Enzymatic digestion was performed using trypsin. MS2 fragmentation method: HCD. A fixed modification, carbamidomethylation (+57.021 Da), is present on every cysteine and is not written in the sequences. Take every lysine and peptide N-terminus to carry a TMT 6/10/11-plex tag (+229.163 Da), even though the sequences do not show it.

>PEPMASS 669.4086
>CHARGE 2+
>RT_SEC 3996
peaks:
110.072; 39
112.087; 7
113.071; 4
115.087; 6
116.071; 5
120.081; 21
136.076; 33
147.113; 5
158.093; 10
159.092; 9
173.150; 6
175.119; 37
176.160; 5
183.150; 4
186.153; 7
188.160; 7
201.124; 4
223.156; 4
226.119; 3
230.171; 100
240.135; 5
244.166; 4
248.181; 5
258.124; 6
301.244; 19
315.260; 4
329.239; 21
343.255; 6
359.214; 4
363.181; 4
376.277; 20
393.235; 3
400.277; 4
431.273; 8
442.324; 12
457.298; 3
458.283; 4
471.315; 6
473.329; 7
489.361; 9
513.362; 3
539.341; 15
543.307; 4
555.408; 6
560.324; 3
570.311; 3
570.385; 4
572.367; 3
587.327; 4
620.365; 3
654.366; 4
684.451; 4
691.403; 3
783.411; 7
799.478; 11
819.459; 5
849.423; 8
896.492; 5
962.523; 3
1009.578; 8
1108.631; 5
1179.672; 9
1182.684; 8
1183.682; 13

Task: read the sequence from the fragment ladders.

Precursor m/z 669.4086, charge 2+, neutral mass 1336.803 Da.

Starting from water plus a proton (19.018), the y series reads from the C-terminus:
y1 376.277: +357.259 = K(+229.16)
y2 539.341: +163.064 = Y
y3 654.366: +115.025 = D
y4 783.411: +129.045 = E
y5 896.492: +113.081 = L/I
y6 1009.578: +113.086 = L/I
The last y ion falls 328.23 short of MH+, which corresponds to V with the terminal +229.16

From the N-terminus, the b series, with one proton (1.007) as its origin:
b1 329.239: +328.232 = V with the terminal +229.16
b2 442.324: +113.085 = L/I
b3 555.408: +113.084 = L/I
b4 684.451: +129.043 = E
b5 799.478: +115.027 = D
How far from the last b ion to MH+ minus water? 520.32 = a gap that could be K(+229.16) + Y

VLIEDYK matches; calculated mass 1336.801 Da. The mass differences alone cannot distinguish L from I.

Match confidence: 99%
Peaks accounted for:
230.171,intact tag
136.076,immonium Y
329.239,b1
376.277,y1
301.244,a1
539.341,y2
442.324,b2
799.478,b5
1009.578,y6
783.411,y4
555.408,b3
896.492,y5
654.366,y3
684.451,b4